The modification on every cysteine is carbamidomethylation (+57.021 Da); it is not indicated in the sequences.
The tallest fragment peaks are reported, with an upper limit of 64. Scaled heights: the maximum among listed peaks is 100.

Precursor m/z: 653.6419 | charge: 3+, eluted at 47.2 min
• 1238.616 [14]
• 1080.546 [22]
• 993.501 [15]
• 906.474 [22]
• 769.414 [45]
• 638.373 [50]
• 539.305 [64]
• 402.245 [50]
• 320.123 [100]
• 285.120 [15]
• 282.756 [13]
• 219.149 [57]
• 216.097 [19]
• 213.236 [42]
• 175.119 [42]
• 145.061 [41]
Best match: GDFVSGASSASSHMVHGGIR
Confidence in the match: 99%
Mods: none
Elemental formula: C81H127N27O28S
Mass error: -1.3 ppm
Bonds covered: 10 of 19
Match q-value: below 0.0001
Observed mass: 1957.904 Da
Order taken from the database: G1-F3, V4-S8, S9-A10, G17-I19
Identified fragments: b3 (320.123) | y5 (539.305) | y4 (402.245) | y6 (638.373) | y7 (769.414) | y1 (175.119) | a2 (145.061) | y10 (1080.546) | y8 (906.474) | internal SGA (216.097) | y9 (993.501) | y12 (1238.616)

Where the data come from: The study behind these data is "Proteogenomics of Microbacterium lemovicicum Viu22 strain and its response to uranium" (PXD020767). Species sampled: Microbacterium sp. LEw-1055. Recorded for this sample: strain: Viu22. The proteins had been digested by trypsin. For these measurements the instrument was Q Exactive HF.